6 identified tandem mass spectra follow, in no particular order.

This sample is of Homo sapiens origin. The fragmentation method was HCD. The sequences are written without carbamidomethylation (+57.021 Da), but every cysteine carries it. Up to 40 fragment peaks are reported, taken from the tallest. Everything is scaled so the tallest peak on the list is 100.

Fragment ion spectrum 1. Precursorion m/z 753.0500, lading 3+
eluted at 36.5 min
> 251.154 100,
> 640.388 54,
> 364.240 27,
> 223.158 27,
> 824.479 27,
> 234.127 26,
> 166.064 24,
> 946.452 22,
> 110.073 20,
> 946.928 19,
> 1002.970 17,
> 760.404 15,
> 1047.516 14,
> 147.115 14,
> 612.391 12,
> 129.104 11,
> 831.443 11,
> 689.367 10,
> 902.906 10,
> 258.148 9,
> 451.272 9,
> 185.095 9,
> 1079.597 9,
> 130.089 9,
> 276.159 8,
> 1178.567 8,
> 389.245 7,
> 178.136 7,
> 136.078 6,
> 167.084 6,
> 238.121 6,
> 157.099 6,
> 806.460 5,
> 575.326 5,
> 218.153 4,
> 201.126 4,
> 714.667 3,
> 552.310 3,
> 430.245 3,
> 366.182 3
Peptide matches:
* RVSSPLPSPSAMTDAANSQAAAK [near certain, 99%]
What each peak is:
ion	m/z
y1	147.115
y2	218.153
y6	575.326
y7	689.367
y8	760.404
y9	831.443
y11	1047.516
y12	1178.567
b4	430.245
b6	640.388
b8	824.479
b11	1079.597
y1-H2O	129.104
y1-NH3	130.089
y2-NH3	201.126
b8-H2O	806.460
a6	612.391

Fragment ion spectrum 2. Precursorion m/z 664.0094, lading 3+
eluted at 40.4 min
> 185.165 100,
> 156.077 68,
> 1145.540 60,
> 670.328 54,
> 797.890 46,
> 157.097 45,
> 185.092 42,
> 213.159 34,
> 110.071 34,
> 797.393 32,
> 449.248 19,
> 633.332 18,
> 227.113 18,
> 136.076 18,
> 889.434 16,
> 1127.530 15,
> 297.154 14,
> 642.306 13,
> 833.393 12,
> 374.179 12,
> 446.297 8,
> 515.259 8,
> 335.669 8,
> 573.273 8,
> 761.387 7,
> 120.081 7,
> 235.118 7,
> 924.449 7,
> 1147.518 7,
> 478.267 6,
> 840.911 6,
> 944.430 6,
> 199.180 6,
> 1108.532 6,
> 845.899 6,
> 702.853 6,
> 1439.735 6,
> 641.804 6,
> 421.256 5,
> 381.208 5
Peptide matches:
* VLPSPTIHPSQYPAQFAH [near certain, 99%]
What each peak is:
ion	m/z
y1	156.077
y2	227.113
y3	374.179
y5	573.273
y6	670.328
y6++	335.669
y7	833.393
y10	1145.540
y11++	641.804
y14++	797.393
y15++	840.911
y16++	889.434
b2	213.159
y8-NH3	944.430
y10-H2O	1127.530
a2	185.165
int. PS-CO	157.097
int. PS	185.092
int. HP	235.118
int. PAQ	297.154
int. PTIH	449.248
int. PAQFA	515.259
int. PSPTIH	633.332
immonium H	110.071
immonium F	120.081
immonium Y	136.076
y14++ isotope	797.890

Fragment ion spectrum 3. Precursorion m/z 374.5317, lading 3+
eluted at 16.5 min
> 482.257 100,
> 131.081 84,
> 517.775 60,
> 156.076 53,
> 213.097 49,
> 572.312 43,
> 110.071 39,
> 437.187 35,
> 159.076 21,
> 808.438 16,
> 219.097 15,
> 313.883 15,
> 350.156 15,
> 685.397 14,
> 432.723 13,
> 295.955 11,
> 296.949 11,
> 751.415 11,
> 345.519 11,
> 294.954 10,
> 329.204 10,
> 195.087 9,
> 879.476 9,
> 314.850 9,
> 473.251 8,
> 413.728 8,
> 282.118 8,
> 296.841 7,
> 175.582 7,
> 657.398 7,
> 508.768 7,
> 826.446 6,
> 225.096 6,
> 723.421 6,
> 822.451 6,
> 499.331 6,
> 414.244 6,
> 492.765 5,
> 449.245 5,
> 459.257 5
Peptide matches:
* SAVRTGISHGH [near certain, 99%]
What each peak is:
ion	m/z
y1	156.076
y2	213.097
y3	350.156
y3++	175.582
y4	437.187
y4++	219.097
y8++	432.723
y9++	482.257
y10++	517.775
y10+++	345.519
b2	159.076
b4	414.244
b6	572.312
b7	685.397
y2-H2O	195.087
y9-H2O++	473.251
y10-H2O++	508.768
a2	131.081
a7	657.398
int. SH	225.096
int. SHG	282.118
immonium H	110.071

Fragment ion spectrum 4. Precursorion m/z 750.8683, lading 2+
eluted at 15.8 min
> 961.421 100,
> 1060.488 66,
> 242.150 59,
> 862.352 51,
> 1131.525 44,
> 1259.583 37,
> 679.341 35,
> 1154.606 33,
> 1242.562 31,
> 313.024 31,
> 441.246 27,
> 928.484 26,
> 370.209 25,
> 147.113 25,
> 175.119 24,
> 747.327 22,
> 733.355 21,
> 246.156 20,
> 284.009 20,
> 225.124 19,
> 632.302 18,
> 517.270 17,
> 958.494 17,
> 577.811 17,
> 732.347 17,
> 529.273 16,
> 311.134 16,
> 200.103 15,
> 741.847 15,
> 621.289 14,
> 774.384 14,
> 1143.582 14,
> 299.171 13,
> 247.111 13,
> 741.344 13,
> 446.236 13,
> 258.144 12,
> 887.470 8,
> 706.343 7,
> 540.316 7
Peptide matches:
* LQQAVVDDDANNAK [near certain, 99%]
What each peak is:
ion	m/z
y1	147.113
y4	446.236
y5	517.270
y6	632.302
y7	747.327
y8	862.352
y9	961.421
y10	1060.488
y11	1131.525
y12	1259.583
b2	242.150
b3	370.209
b4	441.246
b5	540.316
y12-NH3	1242.562
y12-H2O++	621.289
b2-NH3	225.124
int. QA	200.103
int. QAV	299.171

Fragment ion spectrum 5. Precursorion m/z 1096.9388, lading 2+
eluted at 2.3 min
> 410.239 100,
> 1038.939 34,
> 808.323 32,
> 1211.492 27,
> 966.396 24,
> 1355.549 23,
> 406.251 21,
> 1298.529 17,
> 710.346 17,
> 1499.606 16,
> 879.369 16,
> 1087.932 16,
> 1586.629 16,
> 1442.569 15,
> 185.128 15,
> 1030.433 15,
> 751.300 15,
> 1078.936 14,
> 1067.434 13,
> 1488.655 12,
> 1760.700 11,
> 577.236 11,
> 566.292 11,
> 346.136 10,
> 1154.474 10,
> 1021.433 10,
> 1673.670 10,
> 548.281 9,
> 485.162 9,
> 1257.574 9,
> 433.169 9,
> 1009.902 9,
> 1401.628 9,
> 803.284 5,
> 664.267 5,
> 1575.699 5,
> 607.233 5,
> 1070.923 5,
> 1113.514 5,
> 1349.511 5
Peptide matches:
* GGSSSGSSSGGSSGGSSGGSSGN[Deamidated]SGGSR [very likely, 90%]
What each peak is:
ion	m/z
y14	1154.474
y15	1211.492
y16	1298.529
y18	1442.569
y19	1499.606
y20	1586.629
y21	1673.670
y22	1760.700
b6	433.169
b8	607.233
b10	751.300
b11	808.323
parent-H2O++	1087.932

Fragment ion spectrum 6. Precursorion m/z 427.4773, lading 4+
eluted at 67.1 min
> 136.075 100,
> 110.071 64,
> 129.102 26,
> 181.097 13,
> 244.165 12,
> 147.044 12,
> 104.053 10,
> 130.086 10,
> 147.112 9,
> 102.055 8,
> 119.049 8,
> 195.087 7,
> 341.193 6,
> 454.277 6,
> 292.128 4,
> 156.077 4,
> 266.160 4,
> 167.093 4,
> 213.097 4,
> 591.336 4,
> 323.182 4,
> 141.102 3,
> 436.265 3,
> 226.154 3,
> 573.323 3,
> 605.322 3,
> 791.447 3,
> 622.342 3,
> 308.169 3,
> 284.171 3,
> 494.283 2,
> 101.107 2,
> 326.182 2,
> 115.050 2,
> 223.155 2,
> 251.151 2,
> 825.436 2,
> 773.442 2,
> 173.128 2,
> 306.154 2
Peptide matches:
* YQLRSHMSIHIGHK [near certain, 99%]
What each peak is:
ion	m/z
y1	147.112
y2	284.171
y3	341.193
y4	454.277
y5	591.336
y7	791.447
y8+++	308.169
b2	292.128
b7+++	306.154
y1-H2O	129.102
y1-NH3	130.086
y2-H2O	266.160
y3-H2O	323.182
y4-H2O	436.265
y7-H2O	773.442
int. GH-CO	167.093
int. GH	195.087
int. IH-CO	223.155
int. IH	251.151
int. LRSH	494.283
immonium K	101.107
immonium M	104.053
immonium H	110.071
immonium Y	136.075